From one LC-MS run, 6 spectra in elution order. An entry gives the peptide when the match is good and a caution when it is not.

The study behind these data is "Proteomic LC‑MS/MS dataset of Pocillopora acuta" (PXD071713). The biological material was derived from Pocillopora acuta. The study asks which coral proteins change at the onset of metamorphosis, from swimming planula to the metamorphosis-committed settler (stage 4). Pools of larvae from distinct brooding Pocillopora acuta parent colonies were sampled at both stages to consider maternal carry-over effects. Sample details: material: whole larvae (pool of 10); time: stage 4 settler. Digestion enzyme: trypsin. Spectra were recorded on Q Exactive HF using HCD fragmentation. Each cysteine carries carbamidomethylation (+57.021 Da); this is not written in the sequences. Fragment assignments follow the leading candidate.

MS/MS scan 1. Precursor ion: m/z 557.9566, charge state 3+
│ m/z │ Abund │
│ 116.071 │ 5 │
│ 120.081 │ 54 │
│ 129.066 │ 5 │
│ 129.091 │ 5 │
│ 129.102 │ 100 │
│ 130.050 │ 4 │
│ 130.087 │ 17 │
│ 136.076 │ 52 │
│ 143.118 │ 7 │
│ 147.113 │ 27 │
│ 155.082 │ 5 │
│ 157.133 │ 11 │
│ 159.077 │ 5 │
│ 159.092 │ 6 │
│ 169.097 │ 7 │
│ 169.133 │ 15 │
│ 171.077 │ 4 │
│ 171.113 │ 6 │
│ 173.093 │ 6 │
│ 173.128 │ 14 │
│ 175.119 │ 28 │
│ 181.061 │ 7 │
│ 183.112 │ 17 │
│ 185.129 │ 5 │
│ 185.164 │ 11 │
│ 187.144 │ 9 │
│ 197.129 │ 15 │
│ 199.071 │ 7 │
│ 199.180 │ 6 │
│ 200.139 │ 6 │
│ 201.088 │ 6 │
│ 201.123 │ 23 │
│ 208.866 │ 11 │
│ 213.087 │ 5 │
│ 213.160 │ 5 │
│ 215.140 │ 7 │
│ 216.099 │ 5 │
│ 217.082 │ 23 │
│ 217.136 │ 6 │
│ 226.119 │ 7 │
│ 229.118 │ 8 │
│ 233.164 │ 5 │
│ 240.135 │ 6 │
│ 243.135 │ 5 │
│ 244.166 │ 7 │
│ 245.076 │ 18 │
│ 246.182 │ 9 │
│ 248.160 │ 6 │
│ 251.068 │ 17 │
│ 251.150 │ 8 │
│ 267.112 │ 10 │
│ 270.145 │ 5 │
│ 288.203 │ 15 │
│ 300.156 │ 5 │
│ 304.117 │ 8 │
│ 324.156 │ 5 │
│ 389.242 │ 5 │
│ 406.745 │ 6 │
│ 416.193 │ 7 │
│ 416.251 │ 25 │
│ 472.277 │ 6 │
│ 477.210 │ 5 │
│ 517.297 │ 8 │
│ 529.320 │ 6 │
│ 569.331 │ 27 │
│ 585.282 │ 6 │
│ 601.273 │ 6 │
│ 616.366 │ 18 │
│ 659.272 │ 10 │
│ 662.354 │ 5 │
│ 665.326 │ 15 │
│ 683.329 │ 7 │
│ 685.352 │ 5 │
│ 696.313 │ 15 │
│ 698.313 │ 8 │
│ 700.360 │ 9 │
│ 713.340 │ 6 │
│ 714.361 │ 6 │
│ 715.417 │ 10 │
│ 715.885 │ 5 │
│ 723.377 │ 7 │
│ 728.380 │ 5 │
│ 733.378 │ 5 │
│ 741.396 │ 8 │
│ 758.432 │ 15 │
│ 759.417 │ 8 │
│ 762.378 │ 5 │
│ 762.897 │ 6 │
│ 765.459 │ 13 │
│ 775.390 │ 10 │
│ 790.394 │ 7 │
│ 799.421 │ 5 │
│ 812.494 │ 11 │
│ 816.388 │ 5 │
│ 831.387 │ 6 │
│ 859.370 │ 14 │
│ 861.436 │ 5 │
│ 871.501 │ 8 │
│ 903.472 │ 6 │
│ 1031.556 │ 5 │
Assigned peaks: y1 +K at 147.113 | y2 +T at 248.160 | y4 +PA at 416.251 | y5 +T at 517.297 | y6 +V at 616.366 | y8 +PV at 812.494 | y8++ at 406.745 | b6 at 696.313 | b7 +Y at 859.370 | y1-H2O at 129.102 | y1-NH3 at 130.087 | y2-NH3++ at 116.071 | immonium Y at 136.076
Possible peptides:
#1 MEIHGQYPVVTPATK selected as M+1, firm, 99%
Chemical formula: C75H119N19O22S

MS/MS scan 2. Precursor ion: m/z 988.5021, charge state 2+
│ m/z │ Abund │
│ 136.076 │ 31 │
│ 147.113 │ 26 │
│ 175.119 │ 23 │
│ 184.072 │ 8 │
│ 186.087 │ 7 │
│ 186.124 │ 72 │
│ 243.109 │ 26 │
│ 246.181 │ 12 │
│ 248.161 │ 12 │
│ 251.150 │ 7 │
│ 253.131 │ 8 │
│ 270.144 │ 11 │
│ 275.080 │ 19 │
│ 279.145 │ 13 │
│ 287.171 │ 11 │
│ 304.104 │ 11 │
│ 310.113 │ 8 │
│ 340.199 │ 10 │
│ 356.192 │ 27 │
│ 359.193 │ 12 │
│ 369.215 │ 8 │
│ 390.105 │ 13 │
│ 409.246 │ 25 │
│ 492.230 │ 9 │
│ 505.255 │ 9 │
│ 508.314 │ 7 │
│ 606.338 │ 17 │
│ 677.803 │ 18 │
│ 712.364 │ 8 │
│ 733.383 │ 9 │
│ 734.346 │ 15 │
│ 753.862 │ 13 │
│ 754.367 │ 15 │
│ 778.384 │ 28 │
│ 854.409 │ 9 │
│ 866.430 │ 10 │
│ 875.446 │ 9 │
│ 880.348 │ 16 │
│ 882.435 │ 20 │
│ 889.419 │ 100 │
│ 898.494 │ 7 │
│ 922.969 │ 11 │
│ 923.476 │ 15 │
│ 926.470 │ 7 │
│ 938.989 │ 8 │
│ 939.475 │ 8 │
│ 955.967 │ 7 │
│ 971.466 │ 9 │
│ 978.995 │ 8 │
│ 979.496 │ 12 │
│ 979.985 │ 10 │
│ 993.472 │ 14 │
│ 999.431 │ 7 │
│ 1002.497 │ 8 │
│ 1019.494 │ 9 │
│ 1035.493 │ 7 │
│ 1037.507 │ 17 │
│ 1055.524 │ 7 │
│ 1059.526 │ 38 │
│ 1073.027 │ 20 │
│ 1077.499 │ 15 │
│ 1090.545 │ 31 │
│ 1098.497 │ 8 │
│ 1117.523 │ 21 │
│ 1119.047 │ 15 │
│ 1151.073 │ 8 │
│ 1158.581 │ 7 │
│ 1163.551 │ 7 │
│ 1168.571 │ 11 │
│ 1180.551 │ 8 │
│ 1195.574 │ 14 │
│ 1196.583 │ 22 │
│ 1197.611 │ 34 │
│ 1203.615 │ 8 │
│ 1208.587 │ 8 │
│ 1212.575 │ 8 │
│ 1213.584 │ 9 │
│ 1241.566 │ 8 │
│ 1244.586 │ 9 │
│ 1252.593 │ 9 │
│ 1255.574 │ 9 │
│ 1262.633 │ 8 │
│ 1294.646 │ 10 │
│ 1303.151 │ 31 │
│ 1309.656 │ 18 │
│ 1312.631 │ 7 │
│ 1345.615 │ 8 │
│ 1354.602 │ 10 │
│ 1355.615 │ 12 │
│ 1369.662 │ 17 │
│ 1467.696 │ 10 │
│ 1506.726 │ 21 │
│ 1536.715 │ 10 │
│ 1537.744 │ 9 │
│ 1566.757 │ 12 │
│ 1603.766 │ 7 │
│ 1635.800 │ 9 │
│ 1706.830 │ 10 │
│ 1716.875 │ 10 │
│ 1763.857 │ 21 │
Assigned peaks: y1 +K at 147.113 | y2 +V at 246.181 | y3 +Y at 409.246 | y4 +V at 508.314 | y7 +YNL at 898.494 | y10 +PSD at 1197.611 | y11 +D at 1312.631 | y12 +G at 1369.662 | y13 +H at 1506.726 | y13++ at 753.862 | b3 +GGQ at 243.109 | b4 +L at 356.192 | b6 +IH at 606.338 | b8 +GD at 778.384 | b9 +P at 875.446 | b11 +SD at 1077.499 | b13 +YN at 1354.602 | b13++ at 677.803 | b14 +L at 1467.696 | b14++ at 734.346 | b15 +V at 1566.757 | y11-H2O at 1294.646 | p-H2O++ at 978.995 | p-NH3++ at 979.496 | int HGD at 310.113 | immonium Y at 136.076 | y13++ isotope at 754.367 | b13 isotope at 1355.615
Possible peptides:
#1 GGQLIHGDPSDYNLVYVK selected as M+1, firm, 99%
Chemical formula: C89H135N23O28

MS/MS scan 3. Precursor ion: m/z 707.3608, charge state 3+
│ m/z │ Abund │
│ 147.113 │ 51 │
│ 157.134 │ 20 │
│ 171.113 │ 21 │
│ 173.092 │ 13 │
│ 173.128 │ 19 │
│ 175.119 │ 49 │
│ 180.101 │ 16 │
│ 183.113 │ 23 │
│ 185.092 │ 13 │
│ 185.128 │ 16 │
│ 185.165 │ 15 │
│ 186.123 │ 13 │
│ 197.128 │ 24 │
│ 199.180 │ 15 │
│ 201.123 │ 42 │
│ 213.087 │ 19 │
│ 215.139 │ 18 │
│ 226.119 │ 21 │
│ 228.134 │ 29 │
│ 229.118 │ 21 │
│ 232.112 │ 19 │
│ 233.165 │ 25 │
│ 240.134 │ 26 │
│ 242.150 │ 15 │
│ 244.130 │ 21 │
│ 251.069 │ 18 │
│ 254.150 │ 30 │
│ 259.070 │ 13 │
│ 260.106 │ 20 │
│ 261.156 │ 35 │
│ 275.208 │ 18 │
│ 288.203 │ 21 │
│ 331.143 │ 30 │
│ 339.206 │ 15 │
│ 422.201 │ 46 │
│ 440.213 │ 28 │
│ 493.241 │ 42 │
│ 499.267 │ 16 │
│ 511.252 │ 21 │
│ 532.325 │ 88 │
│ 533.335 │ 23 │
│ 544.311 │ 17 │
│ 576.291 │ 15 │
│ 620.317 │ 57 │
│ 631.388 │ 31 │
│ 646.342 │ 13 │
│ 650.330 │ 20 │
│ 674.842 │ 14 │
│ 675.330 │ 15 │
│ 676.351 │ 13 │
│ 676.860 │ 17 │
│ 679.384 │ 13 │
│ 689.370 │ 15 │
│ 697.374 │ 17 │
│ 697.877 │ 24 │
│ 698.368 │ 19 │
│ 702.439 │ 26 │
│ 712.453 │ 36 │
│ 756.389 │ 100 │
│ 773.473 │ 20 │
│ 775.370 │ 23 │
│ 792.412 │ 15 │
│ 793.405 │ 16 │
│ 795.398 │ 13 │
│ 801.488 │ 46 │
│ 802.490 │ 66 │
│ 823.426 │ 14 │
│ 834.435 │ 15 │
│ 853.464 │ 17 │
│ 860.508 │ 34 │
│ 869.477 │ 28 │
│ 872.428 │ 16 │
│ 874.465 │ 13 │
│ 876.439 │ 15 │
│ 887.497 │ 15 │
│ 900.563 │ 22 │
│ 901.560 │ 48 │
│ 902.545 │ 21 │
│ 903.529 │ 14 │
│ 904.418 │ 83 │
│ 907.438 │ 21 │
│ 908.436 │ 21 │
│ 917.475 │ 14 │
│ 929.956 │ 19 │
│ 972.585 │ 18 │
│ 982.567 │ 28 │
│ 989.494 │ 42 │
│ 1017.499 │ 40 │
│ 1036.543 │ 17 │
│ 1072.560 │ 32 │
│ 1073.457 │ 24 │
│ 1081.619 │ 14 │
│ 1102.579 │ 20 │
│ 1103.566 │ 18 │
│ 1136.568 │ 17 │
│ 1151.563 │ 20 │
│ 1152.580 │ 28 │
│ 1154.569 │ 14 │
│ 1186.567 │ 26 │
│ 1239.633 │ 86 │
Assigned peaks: y1 +K at 147.113 | y2 +N at 261.156 | y7 at 874.465 | y8 +D at 989.494 | y9 +L at 1102.579 | b4 at 499.267 | b5 +F at 646.342 | b6 +E at 775.370 | b7 +E at 904.418 | b8 +L at 1017.499 | b15++ at 929.956 | y2-NH3 at 244.130
Possible peptides:
#1 IRNDFEELLDEQKLDNK selected as M+1, good, 90%
Chemical formula: C91H147N25O33

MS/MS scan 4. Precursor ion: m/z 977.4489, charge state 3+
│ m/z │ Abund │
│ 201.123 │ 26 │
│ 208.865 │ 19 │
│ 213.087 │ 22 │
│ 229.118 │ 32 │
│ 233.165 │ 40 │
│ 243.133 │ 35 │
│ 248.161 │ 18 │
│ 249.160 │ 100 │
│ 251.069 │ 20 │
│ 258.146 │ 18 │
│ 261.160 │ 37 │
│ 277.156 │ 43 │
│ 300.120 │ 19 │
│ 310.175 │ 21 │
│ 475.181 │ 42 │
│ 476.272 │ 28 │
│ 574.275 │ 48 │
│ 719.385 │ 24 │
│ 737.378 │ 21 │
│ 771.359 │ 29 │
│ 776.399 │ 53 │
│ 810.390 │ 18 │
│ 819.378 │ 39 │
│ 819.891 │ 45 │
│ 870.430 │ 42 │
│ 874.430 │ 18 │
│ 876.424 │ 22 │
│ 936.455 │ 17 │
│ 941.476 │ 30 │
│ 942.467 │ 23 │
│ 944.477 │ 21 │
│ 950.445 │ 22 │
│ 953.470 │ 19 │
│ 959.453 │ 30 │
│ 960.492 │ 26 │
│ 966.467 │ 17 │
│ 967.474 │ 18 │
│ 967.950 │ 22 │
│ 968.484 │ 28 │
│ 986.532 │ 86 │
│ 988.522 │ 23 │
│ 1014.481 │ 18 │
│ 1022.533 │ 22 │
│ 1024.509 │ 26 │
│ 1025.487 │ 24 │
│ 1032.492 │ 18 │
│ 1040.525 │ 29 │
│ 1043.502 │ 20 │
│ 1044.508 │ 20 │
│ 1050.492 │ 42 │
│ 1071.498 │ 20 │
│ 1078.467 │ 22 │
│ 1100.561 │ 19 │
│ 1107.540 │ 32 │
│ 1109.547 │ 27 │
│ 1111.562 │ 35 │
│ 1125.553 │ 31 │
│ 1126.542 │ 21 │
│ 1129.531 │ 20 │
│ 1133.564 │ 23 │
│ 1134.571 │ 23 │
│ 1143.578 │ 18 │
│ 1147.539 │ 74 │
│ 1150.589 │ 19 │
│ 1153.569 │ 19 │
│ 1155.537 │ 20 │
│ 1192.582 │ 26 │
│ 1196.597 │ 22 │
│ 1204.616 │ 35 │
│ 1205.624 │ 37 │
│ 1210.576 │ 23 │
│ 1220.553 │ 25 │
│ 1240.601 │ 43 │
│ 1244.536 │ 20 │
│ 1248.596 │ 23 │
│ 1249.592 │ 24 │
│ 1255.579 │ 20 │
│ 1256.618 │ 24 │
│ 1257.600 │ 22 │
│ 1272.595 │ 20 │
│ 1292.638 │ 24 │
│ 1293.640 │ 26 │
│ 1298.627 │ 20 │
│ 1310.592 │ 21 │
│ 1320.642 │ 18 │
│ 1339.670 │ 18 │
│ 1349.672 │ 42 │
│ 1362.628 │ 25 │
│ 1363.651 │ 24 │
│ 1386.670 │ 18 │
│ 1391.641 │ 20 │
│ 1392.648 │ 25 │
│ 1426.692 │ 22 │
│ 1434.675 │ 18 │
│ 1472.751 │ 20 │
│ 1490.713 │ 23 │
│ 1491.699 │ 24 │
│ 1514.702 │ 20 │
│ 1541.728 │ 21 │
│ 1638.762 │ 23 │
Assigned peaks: y2 +TK at 248.161 | y8 at 1050.492 | y9 +P at 1147.539 | y9++ at 574.275 | y10 +Y at 1310.592 | b2 +ID at 229.118 | b6 at 771.359 | b7 +V at 870.430 | b8 +A at 941.476 | b10 +TT at 1143.578 | b11 +P at 1240.601 | y8-H2O at 1032.492 | y9-H2O at 1129.531 | b9-H2O at 1024.509 | b10-H2O at 1125.553 | a2 at 201.123
Possible peptides:
#1 IDYLHEVATTPDFDYPPEFYEHTK selected as M+3, good, 90%
Chemical formula: C137H187N29O43

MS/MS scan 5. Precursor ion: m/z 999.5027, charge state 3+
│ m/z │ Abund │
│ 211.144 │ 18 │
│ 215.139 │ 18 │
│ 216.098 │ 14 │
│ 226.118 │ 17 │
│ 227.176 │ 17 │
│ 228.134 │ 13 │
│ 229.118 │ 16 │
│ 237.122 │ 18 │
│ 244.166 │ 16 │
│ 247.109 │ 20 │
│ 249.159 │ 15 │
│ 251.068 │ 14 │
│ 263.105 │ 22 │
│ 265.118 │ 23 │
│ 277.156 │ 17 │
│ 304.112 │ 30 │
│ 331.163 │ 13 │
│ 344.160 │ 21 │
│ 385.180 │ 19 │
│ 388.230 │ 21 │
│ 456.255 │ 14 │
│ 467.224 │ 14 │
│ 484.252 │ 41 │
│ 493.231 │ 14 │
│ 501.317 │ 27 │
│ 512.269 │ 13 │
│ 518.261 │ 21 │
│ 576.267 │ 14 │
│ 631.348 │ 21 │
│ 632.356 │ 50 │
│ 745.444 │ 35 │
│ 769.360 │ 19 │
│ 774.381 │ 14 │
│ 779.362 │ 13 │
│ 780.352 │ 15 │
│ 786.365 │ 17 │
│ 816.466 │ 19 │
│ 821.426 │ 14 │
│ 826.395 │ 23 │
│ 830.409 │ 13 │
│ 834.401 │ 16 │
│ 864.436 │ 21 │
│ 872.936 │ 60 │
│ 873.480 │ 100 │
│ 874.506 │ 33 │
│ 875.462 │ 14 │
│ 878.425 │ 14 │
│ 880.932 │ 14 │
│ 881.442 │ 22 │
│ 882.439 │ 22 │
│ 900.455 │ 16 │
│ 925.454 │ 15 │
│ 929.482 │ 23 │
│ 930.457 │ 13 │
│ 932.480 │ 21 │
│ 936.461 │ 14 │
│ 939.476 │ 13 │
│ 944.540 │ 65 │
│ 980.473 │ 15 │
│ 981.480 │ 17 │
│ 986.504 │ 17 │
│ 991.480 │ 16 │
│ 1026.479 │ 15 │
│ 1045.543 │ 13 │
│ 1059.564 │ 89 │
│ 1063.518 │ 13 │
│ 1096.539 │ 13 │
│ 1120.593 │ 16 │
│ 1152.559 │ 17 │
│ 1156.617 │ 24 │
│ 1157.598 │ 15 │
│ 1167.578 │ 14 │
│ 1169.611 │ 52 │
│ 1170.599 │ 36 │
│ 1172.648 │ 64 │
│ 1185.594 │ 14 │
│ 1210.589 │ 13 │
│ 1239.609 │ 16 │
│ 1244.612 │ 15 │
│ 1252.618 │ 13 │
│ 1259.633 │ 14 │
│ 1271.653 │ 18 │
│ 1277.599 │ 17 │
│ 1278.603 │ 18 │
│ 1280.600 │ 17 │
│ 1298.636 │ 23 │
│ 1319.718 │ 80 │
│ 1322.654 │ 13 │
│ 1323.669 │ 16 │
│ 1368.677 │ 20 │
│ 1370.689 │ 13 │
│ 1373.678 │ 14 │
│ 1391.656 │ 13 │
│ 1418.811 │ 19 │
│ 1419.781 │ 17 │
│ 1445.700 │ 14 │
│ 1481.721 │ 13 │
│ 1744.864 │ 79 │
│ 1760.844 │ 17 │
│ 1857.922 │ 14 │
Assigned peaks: y10 at 1169.611 | y11 +E at 1298.636 | y12 +F at 1445.700 | y15 +PTT at 1744.864 | y15++ at 872.936 | y16 +I at 1857.922 | y16++ at 929.482 | b2 +YT at 265.118 | b4 +LD at 493.231 | b9 at 1026.479 | b21++ at 1167.578 | y10-NH3 at 1152.559 | y15-NH3++ at 864.436 | b2-H2O at 247.109 | a2 at 237.122
Possible peptides:
#1 YTLDP(+15.99)GSYLIIPTTFEPNHTGEFIVR, speculative, 35%

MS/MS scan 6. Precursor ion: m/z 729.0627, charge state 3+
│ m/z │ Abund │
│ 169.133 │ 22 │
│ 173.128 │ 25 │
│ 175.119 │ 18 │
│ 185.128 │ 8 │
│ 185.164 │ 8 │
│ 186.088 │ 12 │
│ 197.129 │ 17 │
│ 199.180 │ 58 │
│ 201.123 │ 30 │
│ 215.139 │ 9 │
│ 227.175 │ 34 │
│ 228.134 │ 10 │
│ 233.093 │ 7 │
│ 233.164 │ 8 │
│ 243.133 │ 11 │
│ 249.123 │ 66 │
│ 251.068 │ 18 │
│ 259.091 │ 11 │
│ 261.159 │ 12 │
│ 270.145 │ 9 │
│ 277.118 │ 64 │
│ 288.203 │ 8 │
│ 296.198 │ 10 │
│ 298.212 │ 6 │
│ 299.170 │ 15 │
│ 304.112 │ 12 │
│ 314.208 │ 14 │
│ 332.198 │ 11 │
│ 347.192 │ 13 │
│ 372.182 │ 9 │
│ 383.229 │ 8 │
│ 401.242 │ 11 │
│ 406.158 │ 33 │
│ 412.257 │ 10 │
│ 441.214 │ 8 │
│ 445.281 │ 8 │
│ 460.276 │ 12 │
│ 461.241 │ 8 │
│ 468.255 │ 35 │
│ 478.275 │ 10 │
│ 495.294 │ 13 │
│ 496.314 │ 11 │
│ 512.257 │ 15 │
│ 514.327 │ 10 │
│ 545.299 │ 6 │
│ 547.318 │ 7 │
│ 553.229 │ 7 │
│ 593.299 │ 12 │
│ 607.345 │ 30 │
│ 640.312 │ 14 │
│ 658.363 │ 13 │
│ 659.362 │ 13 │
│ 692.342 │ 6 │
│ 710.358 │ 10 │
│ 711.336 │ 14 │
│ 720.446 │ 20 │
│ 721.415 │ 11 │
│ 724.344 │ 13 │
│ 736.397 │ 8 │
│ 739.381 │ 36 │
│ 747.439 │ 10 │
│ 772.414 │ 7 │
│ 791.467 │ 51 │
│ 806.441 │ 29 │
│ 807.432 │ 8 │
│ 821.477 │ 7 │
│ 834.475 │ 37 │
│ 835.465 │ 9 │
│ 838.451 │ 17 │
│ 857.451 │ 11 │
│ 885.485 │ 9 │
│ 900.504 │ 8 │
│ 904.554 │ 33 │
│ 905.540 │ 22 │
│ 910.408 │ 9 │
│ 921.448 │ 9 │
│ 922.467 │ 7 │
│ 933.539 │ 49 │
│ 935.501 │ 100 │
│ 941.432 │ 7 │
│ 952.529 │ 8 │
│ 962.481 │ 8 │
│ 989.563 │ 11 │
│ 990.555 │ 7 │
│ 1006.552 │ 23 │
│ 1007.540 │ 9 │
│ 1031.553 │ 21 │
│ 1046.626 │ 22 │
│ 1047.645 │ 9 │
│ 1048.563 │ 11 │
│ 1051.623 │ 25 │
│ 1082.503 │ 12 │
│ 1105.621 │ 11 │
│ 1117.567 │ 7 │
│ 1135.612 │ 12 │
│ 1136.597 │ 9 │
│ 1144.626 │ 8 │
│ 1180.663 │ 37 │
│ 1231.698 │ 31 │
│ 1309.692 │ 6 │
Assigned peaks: y3 +YMK at 441.214 | y4 +A at 512.257 | y5 +Q at 640.312 | y6 +V at 739.381 | y7 +V at 838.451 | y8 +P at 935.501 | y8++ at 468.255 | y10 +SL at 1135.612 | b2 +LI at 227.175 | b3 +S at 314.208 | b4 +S at 401.242 | b5 +L at 514.327 | b8 +IEE at 885.485 | b9 +Y at 1048.563 | y9-NH3 at 1031.553 | b3-H2O at 296.198 | b4-H2O at 383.229 | b5-H2O at 496.314 | b10-H2O at 1117.567 | a2 at 199.180 | int VQA at 299.170 | int YSLP at 461.241 | int PVVQA at 495.294
Possible peptides:
#1 LISSLIEEYSLPVVQAYMK selected as M+2, firm, 99%
Chemical formula: C101H163N21O30S